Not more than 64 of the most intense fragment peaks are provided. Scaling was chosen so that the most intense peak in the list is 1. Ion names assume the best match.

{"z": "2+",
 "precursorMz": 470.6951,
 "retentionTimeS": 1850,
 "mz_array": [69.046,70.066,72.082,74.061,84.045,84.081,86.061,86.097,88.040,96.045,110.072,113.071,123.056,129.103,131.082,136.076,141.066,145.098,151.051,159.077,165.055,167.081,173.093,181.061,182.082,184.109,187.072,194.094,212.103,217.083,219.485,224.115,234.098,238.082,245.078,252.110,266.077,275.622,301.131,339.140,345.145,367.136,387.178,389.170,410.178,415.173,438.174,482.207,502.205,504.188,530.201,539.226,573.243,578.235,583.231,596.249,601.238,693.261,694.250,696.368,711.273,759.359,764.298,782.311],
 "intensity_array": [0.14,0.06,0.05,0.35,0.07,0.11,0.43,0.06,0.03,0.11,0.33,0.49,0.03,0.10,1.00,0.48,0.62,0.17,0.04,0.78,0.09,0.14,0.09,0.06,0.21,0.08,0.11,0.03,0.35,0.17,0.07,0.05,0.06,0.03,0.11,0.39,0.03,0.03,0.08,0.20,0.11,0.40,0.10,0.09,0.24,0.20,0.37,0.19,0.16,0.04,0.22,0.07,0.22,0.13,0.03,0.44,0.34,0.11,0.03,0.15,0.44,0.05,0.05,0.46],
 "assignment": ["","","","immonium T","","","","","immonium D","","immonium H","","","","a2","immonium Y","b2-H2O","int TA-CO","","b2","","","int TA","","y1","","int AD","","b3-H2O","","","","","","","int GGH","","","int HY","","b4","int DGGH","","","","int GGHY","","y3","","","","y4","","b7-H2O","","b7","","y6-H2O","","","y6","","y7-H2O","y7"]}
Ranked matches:
1) GTADGGHYY: 99%
Modifications: none; Calculated monoisotopic mass: 939.3723 Da; Mass error: +3.6 ppm; Intensity explained: 61%; Bond coverage: 7 of 8; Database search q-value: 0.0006; Species: Homo sapiens; Precursor neutral mass: 939.376 Da; Residues whose order the peaks leave open: G1-T2

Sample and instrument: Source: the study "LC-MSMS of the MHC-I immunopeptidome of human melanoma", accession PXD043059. The sample is from Homo sapiens. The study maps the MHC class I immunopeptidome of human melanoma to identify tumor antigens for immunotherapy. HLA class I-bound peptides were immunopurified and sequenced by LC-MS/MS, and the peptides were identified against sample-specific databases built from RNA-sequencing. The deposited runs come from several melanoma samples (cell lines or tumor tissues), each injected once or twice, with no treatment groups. Note that the peptides were measured with no protease digestion. Which instrument? orbitrap.